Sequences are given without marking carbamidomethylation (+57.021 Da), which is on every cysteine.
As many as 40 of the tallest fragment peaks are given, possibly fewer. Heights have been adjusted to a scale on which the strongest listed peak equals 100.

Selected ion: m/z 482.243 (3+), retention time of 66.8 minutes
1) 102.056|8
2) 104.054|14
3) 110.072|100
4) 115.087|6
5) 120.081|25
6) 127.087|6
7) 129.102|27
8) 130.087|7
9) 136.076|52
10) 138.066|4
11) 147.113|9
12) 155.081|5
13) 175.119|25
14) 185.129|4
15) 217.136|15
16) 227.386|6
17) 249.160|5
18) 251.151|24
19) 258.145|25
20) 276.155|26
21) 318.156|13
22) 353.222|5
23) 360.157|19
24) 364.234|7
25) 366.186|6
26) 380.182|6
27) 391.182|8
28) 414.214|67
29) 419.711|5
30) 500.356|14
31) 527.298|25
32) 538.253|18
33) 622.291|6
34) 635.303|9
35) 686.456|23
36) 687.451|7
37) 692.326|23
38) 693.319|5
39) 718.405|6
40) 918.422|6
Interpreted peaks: y1 = 147.113 | y2 = 276.155 | y3 = 391.182 | y4 = 538.253 | y5 = 635.303 | y5^2 = 318.156 | y6 = 692.326 | y8 = 918.422 | b3 = 414.214 | b4 = 527.298 | y1-18 = 129.102 | y1-17 = 130.087 | y2-18 = 258.145 | a2 = 249.160 | int(GP-28) = 127.087 | int(GP) = 155.081 | int(LH) = 251.151 | int(PFD) = 360.157 | int(LHI) = 364.234 | immonium E = 102.056 | immonium H = 110.072 | immonium F = 120.081 | immonium Y = 136.076
Assignment: YLHIPEGPFDEK
How sure: very high, 99%
Modified residues: none; Formula: C68H97N15O20; Calculated monoisotopic mass: 1443.7034 Da; Explained intensity: 77%; Bonds covered: 8 of 11; Precursor neutral mass: 1443.707 Da; Order not shown by the fragments: Y1-H3, P5-E6

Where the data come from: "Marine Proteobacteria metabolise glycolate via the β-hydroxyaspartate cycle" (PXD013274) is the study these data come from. The sample under study is from Paracoccus denitrificans PD1222. Conditions of this sample: strain: PD1222; material: cells; time: mid-exponential phase; extract: SDS lysate, tryptic peptides (SP3). The peptides result from digestion with trypsin. Mass spectrometer used: Q Exactive.